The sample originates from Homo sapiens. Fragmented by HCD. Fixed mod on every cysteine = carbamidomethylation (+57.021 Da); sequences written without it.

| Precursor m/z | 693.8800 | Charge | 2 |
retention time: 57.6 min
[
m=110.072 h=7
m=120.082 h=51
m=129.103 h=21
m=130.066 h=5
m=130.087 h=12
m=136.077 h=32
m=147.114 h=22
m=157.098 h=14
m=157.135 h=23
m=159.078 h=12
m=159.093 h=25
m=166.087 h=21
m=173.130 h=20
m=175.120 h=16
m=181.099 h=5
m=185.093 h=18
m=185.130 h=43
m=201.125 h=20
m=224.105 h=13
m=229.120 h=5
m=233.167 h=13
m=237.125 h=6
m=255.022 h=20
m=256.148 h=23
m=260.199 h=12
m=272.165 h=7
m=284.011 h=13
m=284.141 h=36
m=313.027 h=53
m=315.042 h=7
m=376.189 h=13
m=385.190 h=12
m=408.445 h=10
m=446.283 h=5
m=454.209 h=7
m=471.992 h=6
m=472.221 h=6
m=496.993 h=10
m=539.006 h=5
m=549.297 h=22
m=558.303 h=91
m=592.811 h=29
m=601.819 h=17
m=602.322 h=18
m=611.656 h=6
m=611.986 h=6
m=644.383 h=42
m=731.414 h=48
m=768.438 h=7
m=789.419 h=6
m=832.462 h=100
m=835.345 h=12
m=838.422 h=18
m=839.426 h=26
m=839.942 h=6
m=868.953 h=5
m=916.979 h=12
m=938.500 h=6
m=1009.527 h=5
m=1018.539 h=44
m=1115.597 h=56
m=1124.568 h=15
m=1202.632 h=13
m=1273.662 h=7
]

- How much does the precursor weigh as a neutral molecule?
  It comes to 1385.745 Da, via (m/z − 1.00728) × 2.

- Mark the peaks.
  147.114 y1 +K | 260.199 y2 +L | 446.283 y3 +W | 644.383 y5 +PT | 731.414 y6 +S | 832.462 y7 +T | 1018.539 y8 +W | 1115.597 y9 +P | 558.303 y9++ | 1202.632 y10 +S | 601.819 y10++ | 1273.662 y11 +A | 185.130 b2 +LA | 272.165 b3 +S | 129.103 y1-H2O | 130.087 y1-NH3 | 549.297 y9-H2O++ | 592.811 y10-H2O++ | 157.135 a2 | 157.098 internal SP-CO | 159.078 internal AS | 185.093 internal SP | 256.148 internal PW-CO | 284.141 internal PW | 385.190 internal PWT | 472.221 internal SPWT | 159.093 Imm-W | 602.322 y10++ 13C

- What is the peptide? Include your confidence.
  LASPWTSPTWLK
P(correct): 0.99

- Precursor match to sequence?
  Since the calculated m/z is 693.8744, the error works out to +8.0 ppm.

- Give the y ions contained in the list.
  y1, y2, y3, y5, y6, y7, y8, y9, y10 and y11.